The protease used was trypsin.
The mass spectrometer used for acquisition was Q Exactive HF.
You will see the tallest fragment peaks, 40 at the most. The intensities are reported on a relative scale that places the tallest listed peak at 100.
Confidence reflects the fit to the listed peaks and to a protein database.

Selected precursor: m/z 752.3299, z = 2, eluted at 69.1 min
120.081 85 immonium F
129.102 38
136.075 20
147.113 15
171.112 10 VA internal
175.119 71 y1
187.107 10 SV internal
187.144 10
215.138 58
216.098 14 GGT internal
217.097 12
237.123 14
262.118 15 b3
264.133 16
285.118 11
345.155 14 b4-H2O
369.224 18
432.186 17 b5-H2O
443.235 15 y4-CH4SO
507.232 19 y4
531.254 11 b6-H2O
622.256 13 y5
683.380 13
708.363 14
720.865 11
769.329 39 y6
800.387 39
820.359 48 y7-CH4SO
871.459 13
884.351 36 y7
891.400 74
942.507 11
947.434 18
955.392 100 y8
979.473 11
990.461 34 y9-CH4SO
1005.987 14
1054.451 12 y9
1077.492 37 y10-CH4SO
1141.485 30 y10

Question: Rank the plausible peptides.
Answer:
- FGGTSVADFDAM(ox)NR	very high, 99%

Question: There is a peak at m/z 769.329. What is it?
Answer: The signal at m/z 769.329 is annotated y6: the last 6 residues (FDAMNR), charge 1+.

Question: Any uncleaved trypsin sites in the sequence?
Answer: None present.

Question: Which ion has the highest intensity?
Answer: Ion: y8. m/z: 955.392. Corresponds to the last 8 residues (ADFDAMNR), charge 1+.

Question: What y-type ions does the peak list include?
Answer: y1, y4, y5, y6, y7, y8, y9 and y10.